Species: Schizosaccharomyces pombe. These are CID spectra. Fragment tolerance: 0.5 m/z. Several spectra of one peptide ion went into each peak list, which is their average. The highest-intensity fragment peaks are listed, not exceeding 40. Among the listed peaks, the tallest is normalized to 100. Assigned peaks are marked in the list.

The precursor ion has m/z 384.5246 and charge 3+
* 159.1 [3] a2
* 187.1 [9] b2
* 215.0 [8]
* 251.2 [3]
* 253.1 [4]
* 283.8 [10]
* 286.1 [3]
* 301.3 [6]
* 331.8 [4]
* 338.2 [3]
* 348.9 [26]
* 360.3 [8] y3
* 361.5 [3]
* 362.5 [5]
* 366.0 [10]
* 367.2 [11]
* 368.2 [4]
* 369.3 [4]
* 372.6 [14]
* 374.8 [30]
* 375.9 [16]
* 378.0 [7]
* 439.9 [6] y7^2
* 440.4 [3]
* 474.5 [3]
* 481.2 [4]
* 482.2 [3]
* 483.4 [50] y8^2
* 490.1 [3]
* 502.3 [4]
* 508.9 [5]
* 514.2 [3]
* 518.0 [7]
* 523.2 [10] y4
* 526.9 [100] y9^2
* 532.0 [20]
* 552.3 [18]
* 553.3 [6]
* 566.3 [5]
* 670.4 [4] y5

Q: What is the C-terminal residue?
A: The residue is arginine (R).

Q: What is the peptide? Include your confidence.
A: VSSHAFYNAR
P(correct): 99%
Could also be: none in contention

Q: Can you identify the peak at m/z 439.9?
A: That peak, m/z 439.9, is y7^2: the last 7 residues (HAFYNAR), charge 2+.

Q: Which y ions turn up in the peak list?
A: y3, y4, y5, y7, y8 and y9.

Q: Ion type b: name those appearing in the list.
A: b2.